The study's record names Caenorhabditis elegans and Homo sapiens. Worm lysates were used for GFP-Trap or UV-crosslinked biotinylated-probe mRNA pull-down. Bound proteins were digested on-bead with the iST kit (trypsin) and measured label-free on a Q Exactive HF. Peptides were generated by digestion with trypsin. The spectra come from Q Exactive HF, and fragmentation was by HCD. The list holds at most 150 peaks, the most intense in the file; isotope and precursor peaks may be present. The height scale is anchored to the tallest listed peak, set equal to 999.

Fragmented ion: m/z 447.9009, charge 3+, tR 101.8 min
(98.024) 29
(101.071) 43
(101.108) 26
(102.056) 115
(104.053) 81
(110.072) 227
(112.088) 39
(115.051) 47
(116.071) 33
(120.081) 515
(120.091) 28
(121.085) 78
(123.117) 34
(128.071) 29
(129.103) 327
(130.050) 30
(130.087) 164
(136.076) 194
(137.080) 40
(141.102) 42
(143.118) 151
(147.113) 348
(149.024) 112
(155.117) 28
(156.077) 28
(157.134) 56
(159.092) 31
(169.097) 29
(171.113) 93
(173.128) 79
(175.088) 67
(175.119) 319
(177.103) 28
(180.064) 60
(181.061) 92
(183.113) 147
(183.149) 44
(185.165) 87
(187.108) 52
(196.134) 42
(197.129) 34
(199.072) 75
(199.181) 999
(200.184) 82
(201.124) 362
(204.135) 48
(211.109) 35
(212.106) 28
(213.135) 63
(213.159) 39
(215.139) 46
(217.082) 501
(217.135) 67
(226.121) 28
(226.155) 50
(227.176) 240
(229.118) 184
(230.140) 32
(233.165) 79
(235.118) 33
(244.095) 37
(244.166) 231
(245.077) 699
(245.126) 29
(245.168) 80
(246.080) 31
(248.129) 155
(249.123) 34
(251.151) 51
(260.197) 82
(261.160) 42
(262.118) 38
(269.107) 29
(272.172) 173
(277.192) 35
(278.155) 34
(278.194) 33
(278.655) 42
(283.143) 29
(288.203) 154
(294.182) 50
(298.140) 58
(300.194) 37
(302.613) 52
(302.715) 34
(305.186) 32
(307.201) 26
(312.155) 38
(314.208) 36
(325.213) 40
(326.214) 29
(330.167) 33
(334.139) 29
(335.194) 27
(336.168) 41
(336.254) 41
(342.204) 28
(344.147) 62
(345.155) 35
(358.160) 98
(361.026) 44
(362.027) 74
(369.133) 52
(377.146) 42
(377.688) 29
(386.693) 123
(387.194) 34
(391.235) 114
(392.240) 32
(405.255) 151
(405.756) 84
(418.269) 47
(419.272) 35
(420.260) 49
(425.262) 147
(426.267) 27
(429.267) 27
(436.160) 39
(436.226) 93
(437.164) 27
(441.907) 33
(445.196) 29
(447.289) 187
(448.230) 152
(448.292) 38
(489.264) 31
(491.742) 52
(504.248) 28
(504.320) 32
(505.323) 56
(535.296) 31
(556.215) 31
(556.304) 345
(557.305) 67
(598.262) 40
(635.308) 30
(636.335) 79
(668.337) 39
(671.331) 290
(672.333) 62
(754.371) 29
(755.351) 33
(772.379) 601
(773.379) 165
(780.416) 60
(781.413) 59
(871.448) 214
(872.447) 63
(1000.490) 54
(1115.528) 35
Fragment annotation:
  175.119 y1
  288.203 y2
  425.262 y3
  213.135 y3(2+)
  556.304 y4
  278.655 y4(2+)
  671.331 y5
  336.168 y5(2+)
  772.379 y6
  386.693 y6(2+)
  871.448 y7
  436.226 y7(2+)
  1000.490 y8
  227.176 b2
  342.204 b3
  754.371 y6-H2O
  755.351 y6-NH3
  377.688 y6-H2O(2+)
  491.742 y8-H2O(2+)
  199.181 a2
  314.208 a3
  312.155 int(EVT-H2O)
  330.167 int(EVT)
  344.147 int(DEV)
  358.160 int(LDE)
  445.196 int(DEVT)
  102.056 immonium E
  104.053 immonium M
  110.072 immonium H
  112.088 immonium R-NH3
  200.184 a2+i
  387.194 y6(2+)+i
  426.267 y3+i
  557.305 y4+i
  672.333 y5+i
  773.379 y6+i
  872.447 y7+i
Match: LLDEVTDMHLR (prob. 0.99)
Modified residues: none; Molecular formula: C57H96N16O19S; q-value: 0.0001; Protein: RNA-directed DNA polymerase (Q17329); Species: Caenorhabditis elegans; Observed mass: 1340.681 Da; Residues whose order the peaks leave open: none